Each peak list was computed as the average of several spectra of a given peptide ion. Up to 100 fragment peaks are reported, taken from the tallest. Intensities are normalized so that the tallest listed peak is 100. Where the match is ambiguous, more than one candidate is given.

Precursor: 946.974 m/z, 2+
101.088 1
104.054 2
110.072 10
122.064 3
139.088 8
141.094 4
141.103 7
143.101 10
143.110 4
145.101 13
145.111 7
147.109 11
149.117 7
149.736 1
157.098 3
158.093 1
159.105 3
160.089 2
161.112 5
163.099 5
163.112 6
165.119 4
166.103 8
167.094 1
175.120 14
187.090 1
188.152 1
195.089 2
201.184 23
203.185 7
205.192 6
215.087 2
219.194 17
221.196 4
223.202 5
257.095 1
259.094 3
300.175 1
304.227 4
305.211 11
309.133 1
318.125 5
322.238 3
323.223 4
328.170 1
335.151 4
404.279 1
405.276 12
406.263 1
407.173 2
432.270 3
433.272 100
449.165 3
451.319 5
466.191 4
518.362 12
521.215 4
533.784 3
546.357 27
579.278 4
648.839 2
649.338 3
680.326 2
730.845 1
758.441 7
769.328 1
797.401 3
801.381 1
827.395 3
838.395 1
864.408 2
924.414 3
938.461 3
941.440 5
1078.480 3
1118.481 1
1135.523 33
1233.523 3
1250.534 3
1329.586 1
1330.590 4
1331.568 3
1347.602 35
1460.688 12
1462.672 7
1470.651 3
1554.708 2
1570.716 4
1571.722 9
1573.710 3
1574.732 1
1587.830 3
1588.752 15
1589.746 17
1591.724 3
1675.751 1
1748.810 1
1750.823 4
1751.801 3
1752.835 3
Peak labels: 433.272: b1, 1347.602: y11, 1135.523: y9, 546.357: b2, 175.120: y1, 518.362: a2, 405.276: a1, 1460.688: y12, 305.211: whole tag, 110.072: imm. H, 758.441: b4, 941.440: y7, 318.125: y2-NH3, 579.278: y4, 1330.590: y11-NH3, 466.191: y3, 335.151: y2, 521.215: int(PDGHN), 449.165: y3-NH3, 938.461: precursor-NH3^2, 649.338: b9-NH3^2, 1250.534: y10, 533.784: b7^2, 827.395: y6, 924.414: y7-NH3, 1233.523: y10-NH3, 195.089: int(GH), 680.326: y5, 104.054: imm. M, 407.173: int(PDGH), 648.839: b9-H2O^2, 158.093: y1-NH3, 309.133: int(GHN), 730.845: y12^2, 167.094: int(GH-CO), 1118.481: y9-NH3, 1329.586: y11-H2O
Call: (itraq8)-QLPDGHNFTLMC(cam)R
Reliability: 99%
Not ruled out: none found
Elemental formula: C74[13C]7H129N24[15N]O23S2; Calculated monoisotopic mass: 1891.9340 Da; Source protein: Uncharacterized protein YciO (yciO, P0AFR4); Position in protein: 58-70; Order taken from the database: G5-H6

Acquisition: Source species: Escherichia coli. Fragmentation mode: HCD.